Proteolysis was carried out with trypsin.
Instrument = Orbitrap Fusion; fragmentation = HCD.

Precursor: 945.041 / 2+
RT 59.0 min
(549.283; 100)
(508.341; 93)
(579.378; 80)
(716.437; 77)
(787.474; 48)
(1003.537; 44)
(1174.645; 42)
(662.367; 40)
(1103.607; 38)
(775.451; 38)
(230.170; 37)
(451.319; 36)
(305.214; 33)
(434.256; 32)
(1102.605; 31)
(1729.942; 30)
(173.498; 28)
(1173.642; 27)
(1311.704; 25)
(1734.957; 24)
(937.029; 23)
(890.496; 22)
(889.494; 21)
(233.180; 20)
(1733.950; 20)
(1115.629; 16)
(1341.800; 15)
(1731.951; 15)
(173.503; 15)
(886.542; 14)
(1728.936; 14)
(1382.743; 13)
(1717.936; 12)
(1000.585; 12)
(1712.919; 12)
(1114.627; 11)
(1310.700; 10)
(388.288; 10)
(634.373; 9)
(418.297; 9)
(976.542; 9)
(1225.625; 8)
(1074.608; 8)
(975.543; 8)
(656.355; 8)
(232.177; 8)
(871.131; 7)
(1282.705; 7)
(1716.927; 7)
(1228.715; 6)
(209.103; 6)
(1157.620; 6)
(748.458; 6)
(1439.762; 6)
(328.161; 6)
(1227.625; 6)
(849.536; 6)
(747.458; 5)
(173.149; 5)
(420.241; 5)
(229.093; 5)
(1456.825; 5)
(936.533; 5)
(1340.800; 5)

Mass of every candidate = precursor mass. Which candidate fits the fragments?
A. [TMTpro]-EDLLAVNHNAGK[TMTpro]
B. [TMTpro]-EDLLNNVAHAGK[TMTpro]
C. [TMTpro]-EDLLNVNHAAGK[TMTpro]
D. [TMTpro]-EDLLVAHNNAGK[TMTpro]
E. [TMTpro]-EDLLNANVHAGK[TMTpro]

The answer is B, [TMTpro]-EDLLNNVAHAGK[TMTpro].

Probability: 99%
Interpreted peaks: 451.319 is y1; 508.341 is y2; 579.378 is y3; 716.437 is y4; 787.474 is y5; 886.542 is y6; 1000.585 is y7; 1114.627 is y8; 1340.800 is y10; 434.256 is b1; 549.283 is b2; 662.367 is b3; 775.451 is b4; 889.494 is b5; 1003.537 is b6; 1102.605 is b7; 1173.642 is b8; 1310.700 is b9; 634.373 is a3; 747.458 is a4; 975.543 is a6; 1074.608 is a7; 1282.705 is a9; 936.533 is precursor-NH3^2; 209.103 is int(AH); 229.093 is int(NN); 328.161 is int(NNV); 305.214 is cleaved tag; 890.496 is b5 isotope; 976.542 is a6 isotope; 1103.607 is b7 isotope